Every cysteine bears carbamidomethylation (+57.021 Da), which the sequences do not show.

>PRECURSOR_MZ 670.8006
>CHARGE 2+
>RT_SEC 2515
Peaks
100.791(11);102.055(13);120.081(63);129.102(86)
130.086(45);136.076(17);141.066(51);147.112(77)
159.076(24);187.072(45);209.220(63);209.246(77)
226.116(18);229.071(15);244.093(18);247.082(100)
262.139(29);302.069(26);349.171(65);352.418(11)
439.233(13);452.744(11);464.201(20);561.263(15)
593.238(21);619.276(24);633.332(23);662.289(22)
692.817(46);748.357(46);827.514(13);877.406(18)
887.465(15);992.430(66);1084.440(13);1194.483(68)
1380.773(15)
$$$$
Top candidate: RSFLEDEDSDK (high)
Modified residues: none
Calculated monoisotopic mass: 1339.5892 Da
Error: -1.9 ppm
Intensity explained: 51%
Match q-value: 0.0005
Neutral mass: 1339.587 Da
Order not fixed by the main ion series: R1-E5
Ions assigned:
y1	147.112
y2	262.139
y3	349.171
y4	464.201
y5	593.238
b5	633.332
b6	748.357
b7	877.406
b8	992.430
b10	1194.483
y1-H2O	129.102
y1-NH3	130.086
p-NH3++	662.289
E immonium	102.055
F immonium	120.081

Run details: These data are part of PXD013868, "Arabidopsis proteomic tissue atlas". The biological source of the sample is Arabidopsis thaliana. Sample details: strain: Columbia-0; genotype: wild type. The protein sample was treated with trypsin for digestion. Fragmentation was carried out by HCD, with Q Exactive HF as the instrument.